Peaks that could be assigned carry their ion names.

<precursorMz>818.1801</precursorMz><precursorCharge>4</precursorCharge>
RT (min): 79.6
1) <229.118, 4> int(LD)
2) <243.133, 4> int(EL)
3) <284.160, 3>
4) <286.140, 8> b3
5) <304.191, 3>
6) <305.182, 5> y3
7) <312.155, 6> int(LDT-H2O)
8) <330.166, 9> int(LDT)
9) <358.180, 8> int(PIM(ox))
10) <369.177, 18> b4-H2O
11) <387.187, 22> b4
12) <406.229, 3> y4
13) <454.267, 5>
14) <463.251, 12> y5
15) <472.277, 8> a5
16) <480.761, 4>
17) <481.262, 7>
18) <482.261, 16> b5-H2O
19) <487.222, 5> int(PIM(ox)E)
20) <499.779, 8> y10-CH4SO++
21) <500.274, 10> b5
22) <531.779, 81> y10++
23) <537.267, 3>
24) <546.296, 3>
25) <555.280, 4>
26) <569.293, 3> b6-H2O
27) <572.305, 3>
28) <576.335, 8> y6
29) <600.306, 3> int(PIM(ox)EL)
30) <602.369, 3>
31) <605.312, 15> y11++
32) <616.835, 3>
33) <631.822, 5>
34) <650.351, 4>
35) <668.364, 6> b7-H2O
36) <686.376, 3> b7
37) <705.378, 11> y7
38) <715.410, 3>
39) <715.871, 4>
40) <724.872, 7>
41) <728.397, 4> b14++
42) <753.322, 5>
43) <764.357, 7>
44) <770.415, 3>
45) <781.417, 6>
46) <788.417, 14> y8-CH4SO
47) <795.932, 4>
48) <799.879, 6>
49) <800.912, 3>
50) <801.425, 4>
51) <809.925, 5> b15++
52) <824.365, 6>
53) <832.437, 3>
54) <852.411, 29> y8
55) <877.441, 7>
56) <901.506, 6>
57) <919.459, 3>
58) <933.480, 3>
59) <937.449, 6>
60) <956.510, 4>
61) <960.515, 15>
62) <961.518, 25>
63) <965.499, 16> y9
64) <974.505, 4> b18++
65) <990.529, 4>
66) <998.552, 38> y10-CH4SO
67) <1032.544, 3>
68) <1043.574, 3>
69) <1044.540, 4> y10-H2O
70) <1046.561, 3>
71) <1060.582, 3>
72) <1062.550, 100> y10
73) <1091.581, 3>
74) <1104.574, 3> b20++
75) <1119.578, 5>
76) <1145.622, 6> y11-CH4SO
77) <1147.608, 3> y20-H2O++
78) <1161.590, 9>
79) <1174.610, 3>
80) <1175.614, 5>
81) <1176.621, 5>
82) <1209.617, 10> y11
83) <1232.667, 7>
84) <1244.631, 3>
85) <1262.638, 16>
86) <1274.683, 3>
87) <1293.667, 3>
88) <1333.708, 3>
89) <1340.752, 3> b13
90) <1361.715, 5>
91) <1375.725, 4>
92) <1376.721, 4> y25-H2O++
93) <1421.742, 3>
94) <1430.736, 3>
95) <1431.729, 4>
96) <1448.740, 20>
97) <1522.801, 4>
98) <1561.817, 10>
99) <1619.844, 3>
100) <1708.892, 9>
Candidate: GLDTISVTGNILRDYLTDLFPIM(ox)ELGTSAK (prob. 99%)
Mods: oxidation on M23
Molecular formula: C145H237N35O48S
Intensity explained: 62%
Protein's organism: Cupriavidus necator
Residues whose order the peaks leave open: G1-D3, S6-V7, T8-R13, L16-D18, S28-K30

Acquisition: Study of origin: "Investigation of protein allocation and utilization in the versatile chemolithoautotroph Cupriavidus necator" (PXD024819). Origin (species): Cupriavidus necator H16. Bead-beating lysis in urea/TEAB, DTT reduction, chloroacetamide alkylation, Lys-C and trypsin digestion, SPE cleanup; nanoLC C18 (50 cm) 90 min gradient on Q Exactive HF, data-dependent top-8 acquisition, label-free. Sample conditions: strain: H16 (DSM 428); genome: GCA_000009285.2; material: whole cells; setting: chemostat steady state; medium: minimal medium, ammonium limitation (fructose carbon source); dilution rate: 0.25 per hour. Proteolysis: trypsin. Which instrument and fragmentation? Q Exactive HF and HCD.